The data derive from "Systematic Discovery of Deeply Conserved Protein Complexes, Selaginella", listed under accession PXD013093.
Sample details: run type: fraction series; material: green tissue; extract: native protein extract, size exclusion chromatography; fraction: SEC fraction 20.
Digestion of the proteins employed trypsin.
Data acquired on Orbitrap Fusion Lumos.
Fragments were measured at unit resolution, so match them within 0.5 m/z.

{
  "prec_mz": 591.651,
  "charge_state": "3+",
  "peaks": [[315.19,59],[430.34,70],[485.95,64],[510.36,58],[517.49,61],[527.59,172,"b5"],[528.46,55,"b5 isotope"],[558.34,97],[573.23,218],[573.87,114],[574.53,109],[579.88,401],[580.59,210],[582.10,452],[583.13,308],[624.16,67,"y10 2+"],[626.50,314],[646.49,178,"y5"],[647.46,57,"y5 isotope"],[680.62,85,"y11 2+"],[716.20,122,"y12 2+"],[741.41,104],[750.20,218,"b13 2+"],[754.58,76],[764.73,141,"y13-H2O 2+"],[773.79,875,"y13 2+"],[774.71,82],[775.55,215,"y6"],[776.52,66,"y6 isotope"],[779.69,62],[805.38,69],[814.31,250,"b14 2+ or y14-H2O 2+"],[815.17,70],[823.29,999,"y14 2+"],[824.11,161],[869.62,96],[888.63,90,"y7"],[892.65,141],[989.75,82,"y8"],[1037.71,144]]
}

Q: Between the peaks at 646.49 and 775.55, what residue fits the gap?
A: The two peaks differ by 129.06; this matches glutamate (E), residue mass 129.04.

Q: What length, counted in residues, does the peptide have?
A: Residue count: 15.

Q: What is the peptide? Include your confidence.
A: KVDAIKETLENQEQK
Confidence: 0.99
Other possibilities: none

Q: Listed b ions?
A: b5 and b13.

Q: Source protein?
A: RuBisCO large subunit-binding protein subunit beta, chloroplastic (SELMODRAFT_271545, D8SG19), residues 473 to 487; the same sequence is also encoded elsewhere (other genes: 1).

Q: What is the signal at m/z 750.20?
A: The ion observed at m/z 750.20 is b13 2+. It represents the first 13 residues (KVDAIKETLENQE), charge 2+.

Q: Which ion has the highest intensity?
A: Peak m/z 823.29 -> y14 2+: the last 14 residues (VDAIKETLENQEQK), charge 2+.